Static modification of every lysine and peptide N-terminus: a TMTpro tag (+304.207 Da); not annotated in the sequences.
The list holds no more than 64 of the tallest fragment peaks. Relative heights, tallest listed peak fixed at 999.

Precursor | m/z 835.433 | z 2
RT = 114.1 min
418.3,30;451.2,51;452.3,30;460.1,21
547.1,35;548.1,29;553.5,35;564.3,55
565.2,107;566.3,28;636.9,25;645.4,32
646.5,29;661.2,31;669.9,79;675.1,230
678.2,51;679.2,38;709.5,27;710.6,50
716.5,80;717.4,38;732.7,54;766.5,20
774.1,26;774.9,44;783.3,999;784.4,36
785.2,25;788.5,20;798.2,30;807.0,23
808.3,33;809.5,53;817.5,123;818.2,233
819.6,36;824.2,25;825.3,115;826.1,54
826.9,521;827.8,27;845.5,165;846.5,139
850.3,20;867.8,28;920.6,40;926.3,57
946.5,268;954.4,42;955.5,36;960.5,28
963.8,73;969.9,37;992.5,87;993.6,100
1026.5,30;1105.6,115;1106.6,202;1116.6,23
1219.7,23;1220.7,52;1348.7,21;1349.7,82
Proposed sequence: LNLAEFLNEDTS, very strong, 99%
Mods: only the fixed ones
Chemical formula: C67[13C]7H117N15[15N]2O26
Monoisotopic mass: 1668.8531 Da
Share of listed intensity explained: 23%
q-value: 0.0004
Protein: Non-SMC condensin I complex, subunit G (Ncapg, E9PWG6)
Location: 993-1004
Labelled peaks:
- b5, 845.5
- a5, 817.5
- b7, 1105.6
- y7, 825.3
- y5, 565.2
- b6, 992.5
- b4, 716.5
- y7 13C, 826.1
- y4, 451.2
- y6, 678.2
- y8, 954.4
- b4 13C, 717.4
- y7-NH3, 808.3
- b3, 645.4
- y6-NH3, 661.2
- b1, 418.3
- y5 13C, 566.3
- b8, 1219.7
- b9, 1348.7

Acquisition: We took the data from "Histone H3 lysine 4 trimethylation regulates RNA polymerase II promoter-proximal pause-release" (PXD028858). Origin (species): Mus musculus. Sample conditions: strain: E14 embryonic stem cells, DPY30-mAID; material: cells; extract: immunoprecipitate; mixed conditions: vehicle (DMSO) 0 h and auxin 8 h; anti-RNA polymerase II and IgG control pull-downs. The digest was prepared with trypsin. Spectra from Orbitrap Fusion Lumos, fragmentation method CID. Fragment tolerance: 0.5 m/z.